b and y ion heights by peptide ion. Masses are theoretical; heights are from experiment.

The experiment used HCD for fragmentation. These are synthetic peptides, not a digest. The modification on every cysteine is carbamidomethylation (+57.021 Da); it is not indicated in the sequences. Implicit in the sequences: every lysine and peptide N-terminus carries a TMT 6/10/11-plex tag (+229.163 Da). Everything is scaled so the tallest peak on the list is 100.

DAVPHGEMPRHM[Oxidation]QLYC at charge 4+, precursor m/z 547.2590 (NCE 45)
515.303,100 b3+
179.048,63 y1+
416.234,52 b2+
345.197,34 b1+
375.211,17 b5++
468.243,16 b7++
660.340,10 b10++
403.722,9 b6++
486.249,8 b11+++
342.112,7 y2+
612.355,6 b4+
535.261,5 b12+++
440.562,4 b10+++
533.763,4 b8++
728.870,4 b11++
1004.490,4 b15++
802.387,2 b12++

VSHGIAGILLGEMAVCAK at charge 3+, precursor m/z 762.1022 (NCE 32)
426.250,100 b7++
482.793,87 b8++
539.335,82 b9++
688.909,77 b12++
607.344,71 y3+
706.412,42 y4+
777.449,37 y5+
447.313,31 y2+
376.276,28 y1+
624.387,27 b11++
1094.554,27 y8+
595.877,24 b10++
754.429,23 b13++
908.490,19 y6+
789.947,18 b14++
397.740,15 b6++
964.578,14 b8+
305.679,13 b4++
1077.662,9 b9+
851.494,8 b7+
1207.638,8 y9+
723.435,7 b5+
794.472,7 b6+
1037.532,7 y7+
362.221,6 b5++
304.175,5 y3++
553.330,5 b3+
610.351,4 b4+
353.710,3 y4++
1190.746,3 b10+
1320.722,3 y10+
329.239,2 b1+
454.748,2 y6++

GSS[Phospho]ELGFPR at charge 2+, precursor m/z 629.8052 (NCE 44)
175.119,100 y1+
272.172,87 y2+
589.346,67 y5+
287.192,49 b1+
476.262,34 y4+
374.224,29 b2+
419.240,20 y3+
718.388,14 y6+
670.265,9 b4+
783.349,3 b5+

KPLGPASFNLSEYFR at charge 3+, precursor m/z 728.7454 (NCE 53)
175.119,100 y1+
427.797,84 b4++
587.428,68 b1+
294.218,55 b1++
399.286,44 b3++
511.842,44 b6++
485.251,31 y3+
555.358,31 b7++
342.744,24 b2++
322.187,18 y2+
476.323,11 b5++
701.325,11 y5+
614.293,8 y4+
854.586,8 b4+
685.913,7 b9++
814.409,6 y6+
928.452,6 y7+
797.565,5 b3+
684.481,4 b2+
628.892,3 b8++
1075.521,3 y8+
1162.553,3 y9+

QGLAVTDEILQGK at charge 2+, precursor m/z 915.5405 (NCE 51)
415.250,100 b2+
358.229,74 b1+
528.334,72 b3+
599.371,51 b4+
433.297,18 y2+
914.514,15 b7+
376.276,13 y1+
698.440,10 b5+
561.356,6 y3+
674.440,4 y4+
799.488,3 b6+
1043.557,3 b8+

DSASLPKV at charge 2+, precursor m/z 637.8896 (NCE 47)
590.298,100 b4+
572.397,78 y3+
345.197,62 b1+
503.266,52 b3+
432.229,43 b2+
703.382,20 b5+
475.344,12 y2+
685.481,4 y4+
772.513,2 y5+
930.582,2 y7+
579.350,1 b7++
800.435,1 b6+
843.550,1 y6+

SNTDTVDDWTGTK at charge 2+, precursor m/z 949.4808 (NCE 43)
647.320,100 b4+
534.345,46 y3+
376.276,44 y1+
1077.490,34 b8+
317.202,33 b1+
635.393,28 y4+
748.367,28 b5+
431.245,27 b2+
821.472,24 y5+
962.463,23 b7+
477.323,18 y2+
532.293,14 b3+
847.436,11 b6+
936.499,11 y6+
1051.526,6 y7+
1251.642,4 y9+
1263.569,3 b9+

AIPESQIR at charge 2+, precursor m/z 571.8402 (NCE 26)
414.291,100 b2+
729.389,96 y6+
503.294,83 y4+
640.387,80 b4+
175.119,41 y1+
301.207,36 b1+
855.477,29 b6+
842.473,25 y7+
968.561,22 b7+
727.419,9 b5+
288.203,2 y2+

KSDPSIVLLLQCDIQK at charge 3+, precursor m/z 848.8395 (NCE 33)
649.908,100 b8++
593.366,70 b7++
706.450,49 b9++
395.247,48 b3++
543.832,27 b6++
504.334,19 y2+
892.476,19 y5+
1020.535,16 y6+
376.276,15 y1+
617.418,12 y3+
732.445,11 y4+
1133.619,11 y7+
487.290,10 b5++
762.992,9 b10++
789.487,8 b3+
1246.703,5 y8+
827.021,4 b11++
1185.724,4 b7+
964.550,3 b13++
1086.656,3 b6+
1298.808,3 b8+
510.771,2 y6++
1359.787,2 y9+
1411.892,2 b9+
446.742,1 y5++
567.313,1 y7++
973.572,1 b5+
1524.977,1 b10+